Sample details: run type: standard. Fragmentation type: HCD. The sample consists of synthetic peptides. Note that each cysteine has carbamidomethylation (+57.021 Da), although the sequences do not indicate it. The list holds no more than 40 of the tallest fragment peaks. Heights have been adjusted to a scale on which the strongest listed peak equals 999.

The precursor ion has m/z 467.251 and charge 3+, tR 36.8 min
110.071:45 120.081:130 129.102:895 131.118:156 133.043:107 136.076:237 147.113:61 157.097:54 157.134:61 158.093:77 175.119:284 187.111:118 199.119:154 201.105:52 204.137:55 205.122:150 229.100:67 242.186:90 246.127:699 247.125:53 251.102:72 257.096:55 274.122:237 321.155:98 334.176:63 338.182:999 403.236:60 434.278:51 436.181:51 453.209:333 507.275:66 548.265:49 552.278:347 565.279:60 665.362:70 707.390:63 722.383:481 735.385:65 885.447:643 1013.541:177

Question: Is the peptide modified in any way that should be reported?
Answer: No, there is none to report.

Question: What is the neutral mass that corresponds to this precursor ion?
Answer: The calculation (m/z − 1.00728) × 3 returns 1398.731 Da.

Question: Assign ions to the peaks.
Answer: 175.119 y1+ +R, 338.182 y2+ +Y, 453.209 y3+ +D, 552.278 y4+ +V, 665.362 y5+ +I, 722.383 y6+ +G, 885.447 y7+ +Y, 1013.541 y8+ +K, 507.275 y8++, 274.122 b2+ +IC, 735.385 b6+, 158.093 y1-NH3+, 321.155 y2-NH3+, 436.181 y3-NH3+, 246.127 a2+, 707.390 a6+, 242.186 int(LK), 334.176 int(YGI), 565.279 int(CLKY), 133.043 imm. C(cam), 136.076 imm. Y

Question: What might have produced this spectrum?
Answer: ICLKYGIVDYR
Confidence: firm, 99%
Close rivals: none in contention

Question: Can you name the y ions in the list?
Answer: y1, y2, y3, y4, y5, y6, y7 and y8.